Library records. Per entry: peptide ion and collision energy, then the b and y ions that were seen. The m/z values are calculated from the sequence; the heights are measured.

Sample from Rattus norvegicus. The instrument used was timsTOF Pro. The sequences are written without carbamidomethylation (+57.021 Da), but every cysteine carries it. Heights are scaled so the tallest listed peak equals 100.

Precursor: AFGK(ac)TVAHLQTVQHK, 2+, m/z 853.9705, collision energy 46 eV
- (219.113) 38 b2
- (284.172) 100 y2
- (412.230) 88 y3
- (446.240) 67 b4
- (511.299) 14 y4
- (547.287) 35 b5
- (612.346) 23 y5
- (646.356) 38 b6
- (717.393) 34 b7
- (740.405) 84 y6
- (853.489) 49 y7
- (854.452) 53 b8
- (967.536) 16 b9
- (990.548) 58 y8
- (1061.585) 71 y9
- (1095.595) 56 b10
- (1160.653) 14 y10
- (1261.701) 12 y11
- (1295.711) 8 b12
- (1423.769) 7 b13

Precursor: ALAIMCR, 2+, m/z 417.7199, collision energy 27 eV
- (335.150) 41 y2
- (466.190) 49 y3
- (579.274) 88 y4
- (650.311) 100 y5
- (660.321) 42 b6
- (763.395) 20 y6

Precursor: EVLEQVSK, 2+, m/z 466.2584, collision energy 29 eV
- (234.145) 49 y2
- (333.213) 45 y3
- (342.202) 27 b3
- (461.272) 46 y4
- (590.314) 100 y5
- (703.398) 42 y6
- (802.467) 32 y7

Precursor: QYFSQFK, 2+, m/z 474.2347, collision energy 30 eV
- (294.181) 69 y2
- (422.240) 70 y3
- (509.272) 100 y4
- (526.230) 51 b4
- (656.340) 76 y5
- (819.404) 57 y6

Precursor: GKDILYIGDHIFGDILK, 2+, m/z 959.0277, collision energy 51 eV
- (260.197) 24 y2
- (301.151) 67 b3
- (414.235) 100 b4
- (488.308) 61 y4
- (527.319) 54 b5
- (545.329) 39 y5
- (690.382) 65 b6
- (692.398) 61 y6
- (803.466) 27 b7
- (805.482) 44 y7
- (860.488) 15 b8
- (942.541) 50 y8
- (975.515) 29 b9
- (1057.568) 29 y9
- (1112.573) 15 b10
- (1114.589) 45 y10
- (1225.658) 21 b11
- (1227.673) 42 y11
- (1390.737) 57 y12
- (1429.747) 41 b13

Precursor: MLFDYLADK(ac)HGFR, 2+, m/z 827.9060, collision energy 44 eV
- (245.132) 20 b2
- (322.187) 19 y2
- (379.209) 36 y3
- (392.200) 57 b3
- (507.227) 94 b4
- (516.268) 35 y4
- (670.291) 41 b5
- (686.373) 89 y5
- (783.375) 31 b6
- (801.400) 58 y6
- (872.437) 100 y7
- (985.521) 41 y8
- (1148.585) 24 y9
- (1263.612) 23 y10
- (1276.603) 31 b10
- (1410.680) 43 y11
- (1523.764) 16 y12

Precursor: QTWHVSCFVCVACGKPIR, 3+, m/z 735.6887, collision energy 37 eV
- (326.664) 69 b5^2
- (385.256) 51 y3
- (401.224) 100 y7^2
- (416.193) 75 b3
- (513.351) 8 y4
- (523.729) 49 b8^2
- (530.773) 67 y9^2
- (570.372) 33 y5
- (573.263) 67 b9^2
- (580.307) 92 y10^2
- (652.320) 49 b5
- (730.403) 40 y6
- (733.857) 43 y12^2
- (739.352) 33 b6
- (777.373) 85 y13^2
- (801.440) 67 y7
- (826.907) 42 y14^2
- (895.437) 44 y15^2
- (899.383) 61 b7
- (900.508) 29 y8
- (910.905) 40 b15^2
- (1015.974) 34 b17^2
- (1039.000) 34 y17^2
- (1046.451) 57 b8
- (1060.539) 38 y9
- (1145.520) 28 b9
- (1159.607) 23 y10
- (1306.676) 32 y11
- (1475.656) 29 b12

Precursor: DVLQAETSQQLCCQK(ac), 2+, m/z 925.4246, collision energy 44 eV
- (317.182) 10 y2
- (328.187) 36 b3
- (456.245) 33 b4
- (477.213) 100 y3
- (527.282) 29 b5
- (637.243) 56 y4
- (656.325) 26 b6
- (750.327) 36 y5
- (757.373) 30 b7
- (844.405) 12 b8
- (878.386) 21 y6
- (972.463) 22 b9
- (1006.444) 23 y7
- (1093.476) 39 y8
- (1100.522) 41 b10
- (1194.524) 39 y9
- (1213.606) 30 b11
- (1373.637) 12 b12
- (1394.604) 19 y11

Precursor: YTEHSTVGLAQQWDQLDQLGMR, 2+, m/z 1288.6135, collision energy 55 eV
- (531.220) 100 b4
- (604.324) 46 y5
- (719.350) 44 y6
- (818.368) 30 b7
- (875.389) 81 b8
- (1059.510) 24 b10
- (1315.628) 7 b12

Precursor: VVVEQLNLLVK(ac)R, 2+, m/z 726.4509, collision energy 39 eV
- (345.224) 78 y2
- (427.255) 42 b4
- (444.293) 34 y3
- (557.377) 51 y4
- (668.398) 34 b6
- (670.461) 69 y5
- (782.441) 35 b7
- (784.504) 100 y6
- (895.525) 8 b8
- (897.588) 86 y7
- (1008.609) 47 b9
- (1025.647) 92 y8
- (1154.689) 22 y9
- (1253.758) 37 y10